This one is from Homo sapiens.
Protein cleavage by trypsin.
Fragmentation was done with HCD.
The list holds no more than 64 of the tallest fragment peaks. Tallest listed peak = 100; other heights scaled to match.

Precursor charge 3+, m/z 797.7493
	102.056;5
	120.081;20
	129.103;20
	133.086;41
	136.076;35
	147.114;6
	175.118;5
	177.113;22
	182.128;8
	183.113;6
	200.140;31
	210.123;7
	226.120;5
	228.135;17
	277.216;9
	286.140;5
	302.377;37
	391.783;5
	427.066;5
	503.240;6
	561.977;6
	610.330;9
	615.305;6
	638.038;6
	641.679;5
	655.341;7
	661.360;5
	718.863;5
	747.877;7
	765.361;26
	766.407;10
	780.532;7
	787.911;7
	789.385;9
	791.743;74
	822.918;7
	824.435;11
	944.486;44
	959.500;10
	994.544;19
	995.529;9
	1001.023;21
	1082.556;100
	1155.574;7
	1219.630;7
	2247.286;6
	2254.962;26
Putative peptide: QVYLSRPPAC[Carbamidomethyl]PQGLYELMLR
Assignment confidence: 99%
Could also be: none in contention
Modifications: carbamidomethylation on C10
Formula: C107H171N29O29S2
Monoisotopic mass: 2390.2239 Da
Error: +0.9 ppm
Species: Homo sapiens
Neutral mass: 2390.226 Da
Order taken from the database: Q1-V2, S5-R6, P7-C10, P11-Q12, G13-L14, E16-L17, M18-L19
Assignments:
175.12 → y1
210.12 → y3++
661.36 → y5
824.44 → y6
994.54 → y8
1219.63 → y10
610.33 → y10++
822.92 → y14++
944.49 → y16++
1001.02 → y17++
1082.56 → y18++
228.14 → b2
995.53 → b9-NH3
1155.57 → b10-NH3
718.86 → b13-H2O++
200.14 → a2
791.74 → parent-H2O+++
226.12 → PQ internal
102.06 → E immonium
136.08 → Y immonium